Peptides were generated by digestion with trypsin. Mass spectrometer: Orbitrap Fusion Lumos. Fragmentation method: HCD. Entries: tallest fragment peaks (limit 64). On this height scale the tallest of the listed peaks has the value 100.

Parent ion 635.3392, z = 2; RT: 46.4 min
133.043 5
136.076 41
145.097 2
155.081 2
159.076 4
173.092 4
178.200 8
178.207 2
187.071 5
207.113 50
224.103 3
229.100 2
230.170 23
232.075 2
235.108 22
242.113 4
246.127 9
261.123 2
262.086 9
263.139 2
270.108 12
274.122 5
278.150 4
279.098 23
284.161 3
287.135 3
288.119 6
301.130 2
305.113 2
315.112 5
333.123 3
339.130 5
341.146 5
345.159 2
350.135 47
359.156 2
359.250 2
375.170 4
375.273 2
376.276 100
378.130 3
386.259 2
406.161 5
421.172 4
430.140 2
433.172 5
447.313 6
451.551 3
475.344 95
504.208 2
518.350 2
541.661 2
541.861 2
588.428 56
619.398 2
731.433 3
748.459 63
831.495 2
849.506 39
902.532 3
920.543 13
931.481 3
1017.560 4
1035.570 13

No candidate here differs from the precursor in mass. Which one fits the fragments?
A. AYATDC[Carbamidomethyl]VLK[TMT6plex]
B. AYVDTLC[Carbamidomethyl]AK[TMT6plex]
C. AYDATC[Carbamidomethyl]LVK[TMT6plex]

C
Per candidate, the matched b and y ions number 5 for A, 4 for B and 10 for C.

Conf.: secure, 99%
Assigned peaks: immonium C(cam) at 133.043, immonium Y at 136.076, internal AT-CO at 145.097, internal AT-H2O at 155.081, internal DA-CO at 159.076, internal AT at 173.092, internal DA at 187.071, a2+ at 207.113, whole tag at 230.170, b2+ at 235.108, internal C[Carbamidomethyl]L-CO at 246.127, internal TC[Carbamidomethyl] at 262.086, internal DAT-H2O at 270.108, internal C[Carbamidomethyl]L at 274.122, internal YD at 279.098, internal DAT at 288.119, internal ATC[Carbamidomethyl]-H2O at 315.112, internal ATC[Carbamidomethyl] at 333.123, b3+ at 350.135, y1-NH3+ at 359.250, internal TC[Carbamidomethyl]L at 375.170, y1+ at 376.276, b4+ at 421.172, y2+ at 475.344, b5-H2O+ at 504.208, y3+ at 588.428, y4-NH3+ at 731.433, y4+ at 748.459, y5-H2O+ at 831.495, y5+ at 849.506, y6-H2O+ at 902.532, y6+ at 920.543, y7-H2O+ at 1017.560, y7+ at 1035.570